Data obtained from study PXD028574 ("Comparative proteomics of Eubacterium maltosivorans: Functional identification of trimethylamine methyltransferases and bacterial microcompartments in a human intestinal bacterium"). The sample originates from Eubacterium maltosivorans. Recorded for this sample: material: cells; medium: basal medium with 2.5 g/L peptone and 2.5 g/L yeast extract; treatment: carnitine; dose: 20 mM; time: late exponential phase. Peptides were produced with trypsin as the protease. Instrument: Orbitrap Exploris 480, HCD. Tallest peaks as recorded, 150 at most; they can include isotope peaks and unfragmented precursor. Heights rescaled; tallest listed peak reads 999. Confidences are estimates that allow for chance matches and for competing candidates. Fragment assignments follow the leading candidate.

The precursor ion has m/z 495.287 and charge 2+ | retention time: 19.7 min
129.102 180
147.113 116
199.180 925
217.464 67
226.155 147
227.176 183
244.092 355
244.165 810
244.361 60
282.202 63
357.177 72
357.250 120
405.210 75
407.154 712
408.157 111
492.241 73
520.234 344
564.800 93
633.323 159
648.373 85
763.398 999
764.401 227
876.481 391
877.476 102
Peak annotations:
mz,ion
147.113,y1+
244.165,y2+
357.250,y3+
648.373,y5+
763.398,y6+
876.481,y7+
227.176,b2+
633.323,b5+
129.102,y1-H2O+
226.155,y2-H2O+
199.180,a2+
244.092,int DQ
357.177,int IDQ
405.210,int QYI
407.154,int DQY
408.157,int DQY iso1
764.401,y6+ iso1
Putative IDs: {"IIDQYIPK": 0.99}
Mods: none; Explained intensity: 88%; Bond coverage: 6 of 7; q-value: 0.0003; Taxon: Eubacterium maltosivorans; Neutral mass: 988.559 Da; Residues the ladder does not order: Q4-Y5